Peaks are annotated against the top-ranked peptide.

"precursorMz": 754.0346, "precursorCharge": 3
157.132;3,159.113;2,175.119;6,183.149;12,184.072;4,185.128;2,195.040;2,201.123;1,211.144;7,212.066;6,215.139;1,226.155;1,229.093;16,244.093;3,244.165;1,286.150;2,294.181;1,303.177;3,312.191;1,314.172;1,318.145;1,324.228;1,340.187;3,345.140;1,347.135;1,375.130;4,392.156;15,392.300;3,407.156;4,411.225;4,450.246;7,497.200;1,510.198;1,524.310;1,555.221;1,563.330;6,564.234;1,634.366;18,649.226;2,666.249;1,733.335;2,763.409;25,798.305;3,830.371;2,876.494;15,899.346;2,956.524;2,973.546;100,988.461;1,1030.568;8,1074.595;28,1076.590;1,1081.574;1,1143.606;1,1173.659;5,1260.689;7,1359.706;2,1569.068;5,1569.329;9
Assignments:
175.119: y1
303.177: y2
450.246: y3
563.330: y4
634.366: y5
763.409: y6
876.494: y7
973.546: y8
1074.595: y9
1173.659: y10
1260.689: y11
229.093: b2
392.156: b3
555.221: b4
798.305: b7
899.346: b8
286.150: y2-NH3
956.524: y8-NH3
212.066: b2-NH3
375.130: b3-NH3
666.249: b6-NH3
157.132: internal AL-CO
183.149: internal PL-CO
185.128: internal AL
201.123: internal VT
211.144: internal PL
244.093: internal GAD
294.181: internal TPL-H2O
312.191: internal TPL
314.172: internal LEA
340.187: internal PLE
345.140: internal GADT
407.156: internal YGAD
411.225: internal PLEA
524.310: internal PLEAL
Peptide call: NNYYGADTTSVTPLEALFQR
Posterior probability: 0.99
Explained intensity: 85%
Backbone bonds with an ion: 16 of 19
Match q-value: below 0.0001
Protein's organism: Schistosoma mansoni

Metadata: The sample originates from Schistosoma mansoni. Experimental condition: material: esophageal fragment; time: adult, 45 days after mouse infection. Protease: trypsin.